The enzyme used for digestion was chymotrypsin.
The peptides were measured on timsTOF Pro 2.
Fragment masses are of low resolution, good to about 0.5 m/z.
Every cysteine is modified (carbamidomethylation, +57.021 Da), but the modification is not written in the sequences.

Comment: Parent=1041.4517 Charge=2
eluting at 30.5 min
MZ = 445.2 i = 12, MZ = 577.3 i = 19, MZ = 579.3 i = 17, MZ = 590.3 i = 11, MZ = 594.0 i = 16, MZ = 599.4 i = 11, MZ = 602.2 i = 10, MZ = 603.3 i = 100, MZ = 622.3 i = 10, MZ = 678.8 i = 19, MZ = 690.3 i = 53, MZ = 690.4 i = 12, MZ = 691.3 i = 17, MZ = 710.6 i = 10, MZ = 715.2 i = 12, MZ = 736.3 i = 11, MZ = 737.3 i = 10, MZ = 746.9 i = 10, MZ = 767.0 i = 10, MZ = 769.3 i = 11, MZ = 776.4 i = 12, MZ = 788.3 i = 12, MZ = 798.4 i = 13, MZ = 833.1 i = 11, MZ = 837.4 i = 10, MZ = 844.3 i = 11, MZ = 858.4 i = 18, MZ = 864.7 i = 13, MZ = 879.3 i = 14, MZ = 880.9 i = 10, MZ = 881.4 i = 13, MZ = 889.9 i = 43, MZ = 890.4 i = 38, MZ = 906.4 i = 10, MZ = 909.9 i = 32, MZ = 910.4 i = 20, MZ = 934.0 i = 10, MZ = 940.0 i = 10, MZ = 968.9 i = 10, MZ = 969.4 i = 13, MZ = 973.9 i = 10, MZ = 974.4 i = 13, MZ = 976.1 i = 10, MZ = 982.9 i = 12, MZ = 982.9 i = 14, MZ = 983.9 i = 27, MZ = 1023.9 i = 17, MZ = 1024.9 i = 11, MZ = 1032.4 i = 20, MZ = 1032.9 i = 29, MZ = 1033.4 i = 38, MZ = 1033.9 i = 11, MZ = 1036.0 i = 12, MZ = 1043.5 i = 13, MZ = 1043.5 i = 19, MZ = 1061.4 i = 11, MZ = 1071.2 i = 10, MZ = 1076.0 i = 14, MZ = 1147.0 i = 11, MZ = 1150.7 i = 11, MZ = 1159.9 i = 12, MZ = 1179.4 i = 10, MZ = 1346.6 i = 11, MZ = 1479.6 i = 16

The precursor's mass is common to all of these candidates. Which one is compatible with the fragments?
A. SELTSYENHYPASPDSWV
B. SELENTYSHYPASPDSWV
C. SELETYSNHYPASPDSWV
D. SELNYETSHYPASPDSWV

D, sequence SELNYETSHYPASPDSWV. Count the b and y ions that match: 8 for A, 9 for B, 8 for C and 11 for D.

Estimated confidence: very strong
Peaks accounted for: 579.3 is a5, 590.3 is b5-NH3, 603.3 is y5, 690.3 is y6, 736.3 is b6, 837.4 is b7, 858.4 is y8, 889.9 is b16++, 906.4 is b8-H2O, 1032.4 is p-H2O++, 1043.5 is b9-H2O, 1061.4 is b9, 1346.6 is y12, 1479.6 is b13